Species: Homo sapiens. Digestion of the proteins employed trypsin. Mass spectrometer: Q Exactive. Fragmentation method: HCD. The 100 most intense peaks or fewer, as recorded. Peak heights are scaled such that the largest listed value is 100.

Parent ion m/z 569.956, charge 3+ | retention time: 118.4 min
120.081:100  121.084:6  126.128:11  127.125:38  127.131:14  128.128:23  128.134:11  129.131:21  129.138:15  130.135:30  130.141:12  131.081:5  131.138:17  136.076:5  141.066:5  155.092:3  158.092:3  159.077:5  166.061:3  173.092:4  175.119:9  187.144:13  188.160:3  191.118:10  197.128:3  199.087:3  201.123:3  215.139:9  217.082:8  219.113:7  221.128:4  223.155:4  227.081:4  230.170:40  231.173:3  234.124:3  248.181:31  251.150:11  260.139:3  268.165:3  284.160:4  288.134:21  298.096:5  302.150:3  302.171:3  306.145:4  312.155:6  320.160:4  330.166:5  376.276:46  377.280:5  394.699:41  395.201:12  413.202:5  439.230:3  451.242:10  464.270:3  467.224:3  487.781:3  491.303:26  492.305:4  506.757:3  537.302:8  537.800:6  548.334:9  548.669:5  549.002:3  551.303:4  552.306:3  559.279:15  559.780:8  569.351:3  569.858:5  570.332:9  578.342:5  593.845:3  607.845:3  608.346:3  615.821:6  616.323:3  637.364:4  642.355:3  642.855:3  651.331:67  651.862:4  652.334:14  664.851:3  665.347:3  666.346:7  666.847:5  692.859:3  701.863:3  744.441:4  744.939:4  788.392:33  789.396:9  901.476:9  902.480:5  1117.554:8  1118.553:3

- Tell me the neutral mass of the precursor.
  Neutral mass = 3 × (m/z − 1.00728) = 1706.846 Da.

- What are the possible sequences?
  GTFATLSELHC(+57.02)DK(+229.16)
Estimated probability: 0.99

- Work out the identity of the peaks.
  120.081: imm F, 121.084: imm F iso1, 126.128: reporter ion, 127.125: reporter ion, 127.131: reporter ion, 128.128: reporter ion, 128.134: reporter ion, 129.131: reporter ion, 129.138: reporter ion, 130.135: reporter ion, 130.141: reporter ion, 131.138: reporter ion, 141.066: b2-H2O, 159.077: b2, 173.092: int AT, 187.144: int TL-CO, 191.118: int FA-CO, 197.128: int TL-H2O, 201.123: int LS, 215.139: int TL, 217.082: int SE, 219.113: int FA, 223.155: int LH-CO, 230.170: intact tag, 231.173: intact tag iso1, 251.150: int LH, 284.160: int TLS-H2O, 288.134: b3-H2O, 298.096: int HC(+57.02), 302.150: int TFA-H2O, 302.171: int TLS, 306.145: b3, 312.155: int LSE-H2O, 320.160: int TFA, 330.166: int LSE, 376.276: y1, 377.280: y1 iso1, 394.699: y4++, 395.201: y4++ iso1, 451.242: y5++, 467.224: int SELH, 491.303: y2, 492.305: y2 iso1, 506.757: y6-H2O++, 559.279: y7++, 559.780: y7++ iso1, 615.821: y8++, 616.323: y8++ iso1, 651.331: y3, 652.334: y3 iso1, 666.346: y9++, 666.847: y9++ iso1, 692.859: y10-H2O++, 701.863: y10++, 788.392: y4, 789.396: y4 iso1, 901.476: y5, 902.480: y5 iso1, 1117.554: y7, 1118.553: y7 iso1

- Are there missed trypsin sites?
  It has none.

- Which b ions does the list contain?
  b2 and b3.